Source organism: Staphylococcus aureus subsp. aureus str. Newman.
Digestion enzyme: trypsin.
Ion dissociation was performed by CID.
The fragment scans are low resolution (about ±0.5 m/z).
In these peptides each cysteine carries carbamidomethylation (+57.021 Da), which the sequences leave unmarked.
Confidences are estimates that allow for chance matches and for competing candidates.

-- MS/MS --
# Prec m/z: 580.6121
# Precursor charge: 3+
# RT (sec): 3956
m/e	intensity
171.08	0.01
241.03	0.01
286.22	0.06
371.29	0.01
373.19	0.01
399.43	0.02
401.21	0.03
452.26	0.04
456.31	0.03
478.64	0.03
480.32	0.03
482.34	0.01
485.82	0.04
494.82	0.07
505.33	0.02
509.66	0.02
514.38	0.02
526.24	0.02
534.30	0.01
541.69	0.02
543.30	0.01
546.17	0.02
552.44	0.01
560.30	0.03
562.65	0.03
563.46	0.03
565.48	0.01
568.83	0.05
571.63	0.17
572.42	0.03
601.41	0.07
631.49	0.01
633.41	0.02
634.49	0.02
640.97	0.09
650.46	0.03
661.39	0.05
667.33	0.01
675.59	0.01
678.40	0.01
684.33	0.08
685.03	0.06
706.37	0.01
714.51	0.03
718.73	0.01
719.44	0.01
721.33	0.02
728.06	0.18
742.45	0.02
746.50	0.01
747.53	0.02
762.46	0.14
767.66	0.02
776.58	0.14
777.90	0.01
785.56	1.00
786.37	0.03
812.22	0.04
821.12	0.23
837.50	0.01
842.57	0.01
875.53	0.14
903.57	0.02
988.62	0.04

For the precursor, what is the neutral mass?
A neutral mass of 1738.814 Da follows from (m/z − 1.00728) × 3.

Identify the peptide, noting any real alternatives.
* VADSSDFDGPVGIGHTR(+10.01) - 0.99

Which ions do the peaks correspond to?
452.26 is y_9^2+; 480.32 is y_4; 640.97 is y_12^2+; 684.33 is y_13^2+; 728.06 is y_14^2+ or b_15^2+; 776.58 is y_15-H2O^2+; 785.56 is y_15^2+; 821.12 is y_16^2+; 903.57 is y_9

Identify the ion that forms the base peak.
m/z 785.56 is identified as y_15^2+, representing the last 15 residues (DSSDFDGPVGIGHTR), charge 2+.

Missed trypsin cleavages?
No missed cleavages.

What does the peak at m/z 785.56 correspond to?
That peak, m/z 785.56, is y_15^2+: the last 15 residues (DSSDFDGPVGIGHTR), charge 2+.